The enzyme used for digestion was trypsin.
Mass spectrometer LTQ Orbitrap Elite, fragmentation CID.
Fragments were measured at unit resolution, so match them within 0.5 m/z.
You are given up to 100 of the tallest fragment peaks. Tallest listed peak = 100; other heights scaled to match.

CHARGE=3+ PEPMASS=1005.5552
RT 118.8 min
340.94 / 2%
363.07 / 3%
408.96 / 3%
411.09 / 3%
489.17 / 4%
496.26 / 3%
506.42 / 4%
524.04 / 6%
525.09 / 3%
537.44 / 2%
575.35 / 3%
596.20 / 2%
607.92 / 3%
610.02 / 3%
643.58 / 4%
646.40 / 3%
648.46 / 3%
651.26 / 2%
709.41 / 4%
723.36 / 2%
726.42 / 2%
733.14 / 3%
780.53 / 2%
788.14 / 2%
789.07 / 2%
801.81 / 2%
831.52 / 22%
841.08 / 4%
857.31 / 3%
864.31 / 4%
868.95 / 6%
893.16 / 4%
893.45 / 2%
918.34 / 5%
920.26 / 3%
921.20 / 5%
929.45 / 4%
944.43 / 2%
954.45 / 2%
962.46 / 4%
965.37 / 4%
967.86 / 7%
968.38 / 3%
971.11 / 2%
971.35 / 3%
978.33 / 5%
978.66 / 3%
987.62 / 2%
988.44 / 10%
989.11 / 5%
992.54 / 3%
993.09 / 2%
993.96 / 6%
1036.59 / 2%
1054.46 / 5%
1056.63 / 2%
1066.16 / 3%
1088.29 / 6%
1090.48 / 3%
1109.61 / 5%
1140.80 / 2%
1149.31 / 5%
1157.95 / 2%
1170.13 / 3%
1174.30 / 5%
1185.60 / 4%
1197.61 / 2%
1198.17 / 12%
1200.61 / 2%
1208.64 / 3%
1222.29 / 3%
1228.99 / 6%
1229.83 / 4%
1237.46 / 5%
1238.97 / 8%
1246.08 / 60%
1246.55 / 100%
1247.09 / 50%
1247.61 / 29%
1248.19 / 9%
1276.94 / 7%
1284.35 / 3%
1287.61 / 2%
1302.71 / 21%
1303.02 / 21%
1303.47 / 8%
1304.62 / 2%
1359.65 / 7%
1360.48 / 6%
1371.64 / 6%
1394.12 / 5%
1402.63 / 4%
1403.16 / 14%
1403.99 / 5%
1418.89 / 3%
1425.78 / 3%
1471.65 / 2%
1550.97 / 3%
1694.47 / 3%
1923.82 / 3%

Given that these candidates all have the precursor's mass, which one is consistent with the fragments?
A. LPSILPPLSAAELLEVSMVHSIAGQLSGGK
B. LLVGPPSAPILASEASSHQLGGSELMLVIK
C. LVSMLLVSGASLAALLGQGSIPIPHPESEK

A = LPSILPPLSAAELLEVSMVHSIAGQLSGGK.

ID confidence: confident
Interpreted peaks: 646.40 y7, 831.52 b8, 1036.59 y11-H2O, 1054.46 y11, 1197.61 y24^2+, 1246.55 y25^2+, 1303.02 y26^2+, 1371.64 y14, 1403.16 y28^2+